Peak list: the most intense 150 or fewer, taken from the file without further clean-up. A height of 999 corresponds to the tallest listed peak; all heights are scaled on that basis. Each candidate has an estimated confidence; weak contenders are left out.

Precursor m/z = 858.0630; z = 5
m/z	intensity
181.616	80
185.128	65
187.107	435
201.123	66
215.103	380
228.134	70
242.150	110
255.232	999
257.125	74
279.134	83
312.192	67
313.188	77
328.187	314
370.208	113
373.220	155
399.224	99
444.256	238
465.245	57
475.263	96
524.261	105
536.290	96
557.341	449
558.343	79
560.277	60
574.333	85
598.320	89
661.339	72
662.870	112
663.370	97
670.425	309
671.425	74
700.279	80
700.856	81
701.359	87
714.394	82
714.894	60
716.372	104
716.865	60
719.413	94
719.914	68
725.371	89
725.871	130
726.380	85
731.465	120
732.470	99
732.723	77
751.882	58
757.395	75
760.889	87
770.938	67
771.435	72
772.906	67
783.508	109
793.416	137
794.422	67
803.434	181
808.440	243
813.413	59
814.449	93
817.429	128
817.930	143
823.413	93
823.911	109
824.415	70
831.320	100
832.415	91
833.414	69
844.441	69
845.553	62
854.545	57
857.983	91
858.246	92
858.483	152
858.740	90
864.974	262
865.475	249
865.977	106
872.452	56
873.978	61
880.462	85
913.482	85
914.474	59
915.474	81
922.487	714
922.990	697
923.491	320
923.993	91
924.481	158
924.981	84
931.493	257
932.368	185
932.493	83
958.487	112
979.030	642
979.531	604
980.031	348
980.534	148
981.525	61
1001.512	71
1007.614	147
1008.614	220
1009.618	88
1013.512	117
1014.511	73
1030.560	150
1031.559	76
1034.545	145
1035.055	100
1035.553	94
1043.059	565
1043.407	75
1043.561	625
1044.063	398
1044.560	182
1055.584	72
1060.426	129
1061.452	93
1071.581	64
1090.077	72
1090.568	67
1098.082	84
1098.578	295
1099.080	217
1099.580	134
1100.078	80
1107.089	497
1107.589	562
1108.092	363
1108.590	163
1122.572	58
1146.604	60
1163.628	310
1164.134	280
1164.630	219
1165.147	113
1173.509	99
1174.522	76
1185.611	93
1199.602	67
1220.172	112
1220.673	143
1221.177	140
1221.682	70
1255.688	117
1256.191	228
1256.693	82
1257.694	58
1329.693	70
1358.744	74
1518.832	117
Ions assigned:
373.220	y3
444.256	y4
557.341	y5
670.425	y6
783.508	y7
854.545	y8
714.394	y12^2
770.938	y13^2
814.449	y14^2
864.974	y15^2
922.487	y16^2
979.030	y17^2
1043.059	y18^2
1107.089	y19^2
1163.628	y20^2
1220.172	y21^2
1255.688	y22^2
215.103	b2
328.187	b3
399.224	b4
598.320	b6
813.413	b8
832.415	b17^2
924.481	b19^2
913.482	y16-H2O^2
1034.545	y18-NH3^2
1098.082	y19-H2O^2
1098.578	y19-NH3^2
823.413	b17-H2O^2
823.911	b17-NH3^2
915.474	b19-H2O^2
187.107	a2
185.128	int. IA
201.123	int. SI
242.150	int. LQ
257.125	int. QQ
313.188	int. IAQ
370.208	int. LQQ
558.343	y5 13C
671.425	y6 13C
714.894	y12^2 13C
771.435	y13^2 13C
824.415	b17-NH3^2 13C
865.475	y15^2 13C
865.977	y15^2 13C2
922.990	y16^2 13C
923.491	y16^2 13C2
923.993	y16^2 13C3
924.981	b19^2 13C
979.531	y17^2 13C
980.031	y17^2 13C2
980.534	y17^2 13C3
1035.055	y18-NH3^2 13C
1035.553	y18-NH3^2 13C2
1043.561	y18^2 13C
1044.063	y18^2 13C2
1044.560	y18^2 13C3
1099.080	y19-NH3^2 13C
1099.580	y19-NH3^2 13C2
1100.078	y19-NH3^2 13C3
1107.589	y19^2 13C
1108.092	y19^2 13C2
1108.590	y19^2 13C3
1164.134	y20^2 13C
1164.630	y20^2 13C2
1220.673	y21^2 13C
1221.177	y21^2 13C2
1221.682	y21^2 13C3
1256.191	y22^2 13C
1256.693	y22^2 13C2
ID: DVIAQAQSGTGKTATFSIAILQQIDTSIREC[+57.0215]QALILAPTR, probability 99%
Calculated monoisotopic mass: 4285.2740 Da | Intensity explained: 64% | Cleavages seen: 23 of 39 | Measured neutral mass: 4285.279 Da | Residues whose order the peaks leave open: D1-V2, Q5-A6, Q7-S8, G9-S17, R29-Q32, P38-R40

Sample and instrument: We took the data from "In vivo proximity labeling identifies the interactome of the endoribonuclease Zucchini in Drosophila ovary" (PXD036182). The sample was prepared from Drosophila melanogaster. Proteolysis was carried out with trypsin. The fragmentation method was HCD, and the measurements were made on Orbitrap Eclipse.